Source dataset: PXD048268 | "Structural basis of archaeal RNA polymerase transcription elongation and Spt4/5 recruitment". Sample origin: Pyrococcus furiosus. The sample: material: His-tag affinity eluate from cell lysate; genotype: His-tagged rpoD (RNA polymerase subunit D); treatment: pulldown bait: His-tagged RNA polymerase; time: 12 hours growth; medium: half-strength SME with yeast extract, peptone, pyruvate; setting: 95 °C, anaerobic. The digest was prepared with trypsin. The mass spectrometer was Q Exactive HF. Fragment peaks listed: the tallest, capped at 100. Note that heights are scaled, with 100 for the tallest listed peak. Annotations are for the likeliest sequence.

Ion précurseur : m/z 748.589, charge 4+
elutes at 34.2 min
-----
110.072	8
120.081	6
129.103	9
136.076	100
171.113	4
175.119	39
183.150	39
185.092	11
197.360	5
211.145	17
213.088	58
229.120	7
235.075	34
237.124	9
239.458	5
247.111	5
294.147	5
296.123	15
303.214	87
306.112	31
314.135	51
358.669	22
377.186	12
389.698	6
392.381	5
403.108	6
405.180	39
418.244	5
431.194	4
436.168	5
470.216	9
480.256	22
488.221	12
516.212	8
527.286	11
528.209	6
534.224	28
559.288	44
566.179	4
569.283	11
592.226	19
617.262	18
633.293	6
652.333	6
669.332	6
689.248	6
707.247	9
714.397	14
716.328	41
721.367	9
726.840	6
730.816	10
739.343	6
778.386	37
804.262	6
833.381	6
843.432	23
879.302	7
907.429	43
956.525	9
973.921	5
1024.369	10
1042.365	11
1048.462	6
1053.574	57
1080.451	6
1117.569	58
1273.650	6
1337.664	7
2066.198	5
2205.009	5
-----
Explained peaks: Imm-Y = 136.076, internal AV = 171.113, y1 = 175.119, internal PI-28 = 183.150, internal PD-28 = 185.092, internal PI = 211.145, internal PD = 213.088, internal VE = 229.120, b2 = 235.075, internal VM[Oxidation] = 247.111, internal PDT-18 = 296.123, y2 = 303.214, b3 = 306.112, internal PDT = 314.135, a4 = 377.186, y7^2+ = 389.698, internal DDDG = 403.108, b4 = 405.180, y3 = 418.244, b5-18 = 516.212, y10-64^2+ = 527.286, b5 = 534.224, y10^2+ = 559.288, internal PDTYD = 592.226, b6 = 633.293, y12^2+ = 669.332, b7-18 = 716.328, y6 = 721.367, y13^2+ = 726.840, y7 = 778.386, y8-64 = 843.432, y8 = 907.429, y17^2+ = 973.921, y10-64 = 1053.574, y10 = 1117.569, y12-64 = 1273.650, y12 = 1337.664
Peptide: M[Oxidation]SAVEVTVPDTYDDDGYPIEGGVM[Oxidation]DKR - confident, 99%
Backbone bonds with an ion: 15 of 26; Neutral mass: 2990.327 Da; Residues whose order the peaks leave open: M1-S2, T7-D10, T11-D14, G16-Y17, P18-I19, G22-M24